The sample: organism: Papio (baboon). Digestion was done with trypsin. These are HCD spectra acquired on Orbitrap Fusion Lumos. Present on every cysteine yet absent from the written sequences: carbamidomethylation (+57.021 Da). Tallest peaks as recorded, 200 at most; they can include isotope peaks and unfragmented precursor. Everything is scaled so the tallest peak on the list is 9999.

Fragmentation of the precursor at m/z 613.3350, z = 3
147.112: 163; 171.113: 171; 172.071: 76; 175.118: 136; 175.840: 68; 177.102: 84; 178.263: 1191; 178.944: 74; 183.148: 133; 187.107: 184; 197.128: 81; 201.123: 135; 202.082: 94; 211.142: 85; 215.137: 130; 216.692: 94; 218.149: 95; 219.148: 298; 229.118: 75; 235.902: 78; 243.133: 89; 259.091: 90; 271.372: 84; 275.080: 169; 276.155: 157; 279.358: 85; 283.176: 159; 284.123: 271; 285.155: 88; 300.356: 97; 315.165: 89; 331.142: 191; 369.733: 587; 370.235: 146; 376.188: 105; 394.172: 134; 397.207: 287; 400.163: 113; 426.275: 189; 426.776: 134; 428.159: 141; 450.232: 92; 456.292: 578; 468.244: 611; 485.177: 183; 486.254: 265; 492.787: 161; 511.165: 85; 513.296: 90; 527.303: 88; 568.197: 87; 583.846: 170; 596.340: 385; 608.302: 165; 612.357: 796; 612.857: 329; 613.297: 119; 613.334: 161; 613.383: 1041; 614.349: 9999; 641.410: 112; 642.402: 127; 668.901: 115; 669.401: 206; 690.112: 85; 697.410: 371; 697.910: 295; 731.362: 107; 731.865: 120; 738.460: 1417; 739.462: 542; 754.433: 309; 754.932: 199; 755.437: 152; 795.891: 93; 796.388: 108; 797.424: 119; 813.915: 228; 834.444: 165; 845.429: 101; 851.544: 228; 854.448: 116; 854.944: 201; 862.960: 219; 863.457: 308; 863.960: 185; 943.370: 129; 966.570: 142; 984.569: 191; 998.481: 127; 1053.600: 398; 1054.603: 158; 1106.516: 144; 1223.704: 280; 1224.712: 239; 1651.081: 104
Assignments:
175.118: y1 +R
456.292: y4 +PLA
641.410: y6 +GK
738.460: y7 +P
369.733: y7^2
851.544: y8 +L
426.275: y8^2
966.570: y9 +D
1053.600: y10 +S
527.303: y10^2
583.846: y11^2 +L
1223.704: y12 +G
668.901: y13^2 +L
697.410: y14^2 +G
754.433: y15^2 +N
834.444: y16^2 +C
862.960: y17^2 +G
171.113: b2 +LG
331.142: b3 +C
854.448: y17-17^2
428.159: b4-17
485.177: b5-17
731.865: b15-17^2
613.334: parent^3
172.071: int NG
183.148: int LP-28
201.123: int LS
211.142: int LP
229.118: int DL
275.080: int CN
283.176: int PGK
285.155: int NGL
370.235: y7^2 M+1
426.776: y8^2 M+1
697.910: y14^2 M+1
739.462: y7 M+1
754.932: y15^2 M+1
755.437: y15^2 M+2
854.944: y17-17^2 M+1
863.457: y17^2 M+1
863.960: y17^2 M+2
1054.603: y10 M+1
1224.712: y12 M+1
Rank 1: LGCNGLGLSDLPGKPLAR, probability 0.99
Modified residues: only the fixed ones; Matched intensity: 33%; Cleavages seen: 14 of 17; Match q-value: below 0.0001; From protein: Phosphodiesterase (PDE2A, A0A2I3MVC2); Observed mass: 1836.983 Da